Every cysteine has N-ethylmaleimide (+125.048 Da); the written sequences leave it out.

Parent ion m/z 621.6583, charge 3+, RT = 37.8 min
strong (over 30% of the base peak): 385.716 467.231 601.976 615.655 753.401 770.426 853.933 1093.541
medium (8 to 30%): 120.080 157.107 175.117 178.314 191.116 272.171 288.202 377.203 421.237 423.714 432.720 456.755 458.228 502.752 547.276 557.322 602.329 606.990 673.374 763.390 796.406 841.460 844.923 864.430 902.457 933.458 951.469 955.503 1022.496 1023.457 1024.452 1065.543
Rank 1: RPAGFSFTSAAPASSRPR, secure
Modifications: none
Monoisotopic mass: 1861.9547 Da
Precursor mass error: -0.9 ppm
Matched intensity: 82%
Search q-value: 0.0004
Order not shown by the fragments: P2-F7, S14-R16
Fragment ions: 120.08 [immonium F]; 157.11 [y(1)-H2O]; 175.12 [y(1)]; 272.17 [y(2)]; 377.20 [y(7)-NH3^2+]; 385.72 [y(7)^2+]; 421.24 [y(8)^2+]; 423.71 [b(8)-H2O^2+]; 432.72 [b(8)^2+]; 456.76 [y(9)^2+]; 467.23 [b(9)-H2O^2+]; 502.75 [b(10)-H2O^2+]; 547.28 [b(11)^2+]; 602.33 [y(5)]; 615.66 [precursor-H2O^3+]; 673.37 [y(6)]; 753.40 [y(7)-NH3]; 763.39 [b(7)]; 770.43 [y(7)]; 796.41 [b(16)^2+]; 841.46 [y(8)]; 844.92 [b(17)^2+]; 853.93 [y(17)^2+]; 864.43 [b(8)]; 933.46 [b(9)-H2O]; 951.47 [b(9)]; 1022.50 [b(10)]; 1065.54 [a(11)]; 1093.54 [b(11)]

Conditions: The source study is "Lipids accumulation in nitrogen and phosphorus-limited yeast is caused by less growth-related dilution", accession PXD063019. Species listed for the study: Yarrowia lipolytica and Rhodotorula toruloides. Digestion of the proteins employed trypsin. Acquired with HCD fragmentation.